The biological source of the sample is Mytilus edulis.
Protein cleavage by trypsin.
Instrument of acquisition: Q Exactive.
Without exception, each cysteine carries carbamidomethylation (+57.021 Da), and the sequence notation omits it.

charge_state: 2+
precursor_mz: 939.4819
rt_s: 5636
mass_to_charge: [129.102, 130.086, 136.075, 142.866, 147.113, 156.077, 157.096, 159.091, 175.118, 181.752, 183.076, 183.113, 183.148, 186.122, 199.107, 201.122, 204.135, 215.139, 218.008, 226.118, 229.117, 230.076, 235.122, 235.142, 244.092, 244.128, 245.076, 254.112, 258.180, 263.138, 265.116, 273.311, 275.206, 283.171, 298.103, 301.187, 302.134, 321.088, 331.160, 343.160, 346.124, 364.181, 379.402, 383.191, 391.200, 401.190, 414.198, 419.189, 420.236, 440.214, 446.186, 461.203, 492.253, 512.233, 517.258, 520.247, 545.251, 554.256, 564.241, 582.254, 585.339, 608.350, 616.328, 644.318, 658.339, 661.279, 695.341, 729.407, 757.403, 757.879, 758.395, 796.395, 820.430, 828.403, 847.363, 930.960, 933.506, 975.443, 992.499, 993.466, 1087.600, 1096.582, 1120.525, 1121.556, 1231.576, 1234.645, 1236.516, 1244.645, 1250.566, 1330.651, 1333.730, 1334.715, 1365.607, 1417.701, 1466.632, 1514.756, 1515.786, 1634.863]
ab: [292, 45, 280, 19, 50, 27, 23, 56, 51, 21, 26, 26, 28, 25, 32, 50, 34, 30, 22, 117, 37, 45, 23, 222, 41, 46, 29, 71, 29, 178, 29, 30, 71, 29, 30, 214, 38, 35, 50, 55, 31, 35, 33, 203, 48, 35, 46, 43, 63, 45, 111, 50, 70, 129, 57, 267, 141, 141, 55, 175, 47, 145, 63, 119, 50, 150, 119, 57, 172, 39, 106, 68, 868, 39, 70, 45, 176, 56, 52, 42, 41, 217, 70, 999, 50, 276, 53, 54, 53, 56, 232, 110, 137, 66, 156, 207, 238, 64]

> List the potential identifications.
DKSDVVIPTFDEAWKK
Assignment confidence: high, 99%

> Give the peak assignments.
1121.556: y9, 129.102: y1-H2O, 1234.645: y10, 1333.730: y11, 757.403: b7, 661.279: internal PTFDEA, 545.251: b5, 644.318: b6, 226.118: b2-H2O, 446.186: b4, 275.206: y2, 1417.701: b13, 1634.863: y14, 616.328: a6, 729.407: a7, 517.258: a5, 159.091: imm(W), 147.113: y1, 461.203: internal PTFD, 331.160: b3, 244.128: b2, 930.960: prec-NH3++, 130.086: y1-NH3, 302.134: internal SDV, 258.180: y2-NH3

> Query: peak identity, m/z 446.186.
Peak m/z 446.186 -> b4: the first 4 residues (DKSD), charge 1+.

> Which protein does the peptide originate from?
ABC-type glutathione-S-conjugate transporter (MEDL_58074, A0A8S3UR05), residues 157 to 172 (other genes whose proteins hold it: 2).